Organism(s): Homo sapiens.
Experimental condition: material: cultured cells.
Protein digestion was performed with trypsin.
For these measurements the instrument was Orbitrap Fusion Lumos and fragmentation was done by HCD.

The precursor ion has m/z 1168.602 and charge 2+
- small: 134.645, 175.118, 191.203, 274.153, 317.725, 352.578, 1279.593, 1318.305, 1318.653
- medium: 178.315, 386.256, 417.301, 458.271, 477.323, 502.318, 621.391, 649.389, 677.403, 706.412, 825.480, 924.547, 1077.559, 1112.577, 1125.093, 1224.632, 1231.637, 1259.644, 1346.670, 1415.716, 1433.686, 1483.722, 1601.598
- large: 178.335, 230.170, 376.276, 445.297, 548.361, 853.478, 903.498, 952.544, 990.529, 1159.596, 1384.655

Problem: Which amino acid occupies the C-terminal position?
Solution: Lysine, written K.

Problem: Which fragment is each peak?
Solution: {"y6": 903.498, "whole tag": 230.170, "b7": 952.544, "y1": 376.276, "b6": 853.478, "y3": 548.361, "y10": 1384.655, "precursor-H2O++": 1159.596, "b2": 445.297, "y7": 990.529, "y2": 477.323, "y8": 1077.559, "a6": 825.480, "y4": 677.403, "b4": 649.389, "b8": 1112.577, "a7": 924.547, "y9": 1224.632, "b5": 706.412, "a4": 621.391, "b9": 1259.644, "b10": 1346.670, "y11": 1483.722, "b3": 502.318, "y16++": 1125.093, "a2": 417.301}

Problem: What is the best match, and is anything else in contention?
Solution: SK(+229.16)GFGFVC(+57.02)FSSPEEATK(+229.16)
Match confidence: 99%